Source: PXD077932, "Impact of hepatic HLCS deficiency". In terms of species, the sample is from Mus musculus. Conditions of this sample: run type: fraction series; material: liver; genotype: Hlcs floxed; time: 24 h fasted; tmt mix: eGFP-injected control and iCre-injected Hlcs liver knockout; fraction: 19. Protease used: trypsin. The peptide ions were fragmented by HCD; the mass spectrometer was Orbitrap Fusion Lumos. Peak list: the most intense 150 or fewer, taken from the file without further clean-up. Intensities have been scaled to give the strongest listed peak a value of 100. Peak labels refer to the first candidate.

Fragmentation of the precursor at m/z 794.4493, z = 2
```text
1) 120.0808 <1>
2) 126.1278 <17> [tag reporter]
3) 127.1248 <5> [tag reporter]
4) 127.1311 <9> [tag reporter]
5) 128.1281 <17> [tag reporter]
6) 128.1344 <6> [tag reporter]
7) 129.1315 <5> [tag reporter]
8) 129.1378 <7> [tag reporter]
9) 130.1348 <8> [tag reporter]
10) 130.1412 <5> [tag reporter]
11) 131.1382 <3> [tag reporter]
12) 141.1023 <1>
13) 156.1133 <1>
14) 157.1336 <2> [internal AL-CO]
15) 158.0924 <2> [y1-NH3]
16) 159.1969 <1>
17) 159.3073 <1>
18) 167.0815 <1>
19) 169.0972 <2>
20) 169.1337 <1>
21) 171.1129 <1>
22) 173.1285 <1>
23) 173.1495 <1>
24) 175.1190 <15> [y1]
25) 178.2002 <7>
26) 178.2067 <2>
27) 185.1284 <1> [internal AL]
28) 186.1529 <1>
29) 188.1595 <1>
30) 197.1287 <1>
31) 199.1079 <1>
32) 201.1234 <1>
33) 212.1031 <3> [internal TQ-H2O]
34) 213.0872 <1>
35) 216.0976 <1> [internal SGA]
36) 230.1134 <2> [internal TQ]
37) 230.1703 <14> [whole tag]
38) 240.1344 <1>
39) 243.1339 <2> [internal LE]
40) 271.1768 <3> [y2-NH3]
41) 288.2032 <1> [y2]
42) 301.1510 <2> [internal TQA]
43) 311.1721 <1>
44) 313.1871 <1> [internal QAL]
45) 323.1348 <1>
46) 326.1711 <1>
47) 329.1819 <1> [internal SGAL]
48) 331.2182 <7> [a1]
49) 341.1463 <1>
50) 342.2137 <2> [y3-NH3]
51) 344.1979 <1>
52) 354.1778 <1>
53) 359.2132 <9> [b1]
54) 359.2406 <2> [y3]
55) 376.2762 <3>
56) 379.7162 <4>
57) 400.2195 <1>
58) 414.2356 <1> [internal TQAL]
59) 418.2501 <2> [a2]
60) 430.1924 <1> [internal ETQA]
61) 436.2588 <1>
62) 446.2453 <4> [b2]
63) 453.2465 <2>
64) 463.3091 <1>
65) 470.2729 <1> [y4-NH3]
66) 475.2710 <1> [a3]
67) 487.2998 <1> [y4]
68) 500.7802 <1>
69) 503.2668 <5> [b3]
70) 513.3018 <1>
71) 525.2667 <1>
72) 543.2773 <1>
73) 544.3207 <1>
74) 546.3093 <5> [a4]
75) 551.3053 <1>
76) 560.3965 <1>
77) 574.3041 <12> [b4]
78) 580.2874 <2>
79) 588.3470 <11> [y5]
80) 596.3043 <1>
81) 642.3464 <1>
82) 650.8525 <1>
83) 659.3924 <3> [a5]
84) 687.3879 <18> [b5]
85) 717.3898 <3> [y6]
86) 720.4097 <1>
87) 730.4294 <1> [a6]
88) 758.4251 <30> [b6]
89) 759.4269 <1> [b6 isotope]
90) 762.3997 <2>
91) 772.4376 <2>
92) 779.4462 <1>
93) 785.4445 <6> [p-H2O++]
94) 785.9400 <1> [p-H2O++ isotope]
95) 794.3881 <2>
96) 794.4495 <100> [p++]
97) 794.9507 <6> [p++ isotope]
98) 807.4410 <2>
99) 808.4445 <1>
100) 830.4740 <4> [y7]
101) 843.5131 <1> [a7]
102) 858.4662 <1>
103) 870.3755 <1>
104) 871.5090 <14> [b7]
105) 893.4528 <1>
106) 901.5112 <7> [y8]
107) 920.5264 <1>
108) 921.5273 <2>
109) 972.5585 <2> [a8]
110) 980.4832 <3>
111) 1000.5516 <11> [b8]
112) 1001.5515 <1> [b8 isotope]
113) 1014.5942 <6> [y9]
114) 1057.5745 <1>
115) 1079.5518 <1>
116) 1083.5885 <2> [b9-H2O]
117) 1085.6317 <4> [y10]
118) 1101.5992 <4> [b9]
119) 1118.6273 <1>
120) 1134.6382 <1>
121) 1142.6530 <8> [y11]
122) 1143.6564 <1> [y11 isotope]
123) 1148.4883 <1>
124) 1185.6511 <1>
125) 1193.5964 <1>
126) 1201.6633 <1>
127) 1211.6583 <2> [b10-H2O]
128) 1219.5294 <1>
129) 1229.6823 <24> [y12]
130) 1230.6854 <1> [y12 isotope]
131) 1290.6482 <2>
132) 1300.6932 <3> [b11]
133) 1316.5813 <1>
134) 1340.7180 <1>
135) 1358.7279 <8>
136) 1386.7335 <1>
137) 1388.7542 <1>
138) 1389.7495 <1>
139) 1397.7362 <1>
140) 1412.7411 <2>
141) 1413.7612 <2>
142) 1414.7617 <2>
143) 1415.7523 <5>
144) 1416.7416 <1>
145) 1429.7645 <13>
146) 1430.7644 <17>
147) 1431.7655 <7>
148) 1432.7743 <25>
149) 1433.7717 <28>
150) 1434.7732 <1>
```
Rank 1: (tmt)-ESGALALETQALR [very strong]
Modified residues: a TMT 6/10/11-plex tag on the N-terminus; Elemental formula: C65[13C]4H119N18[15N]O23; Matched intensity: 69%; Cleavages seen: 12 of 12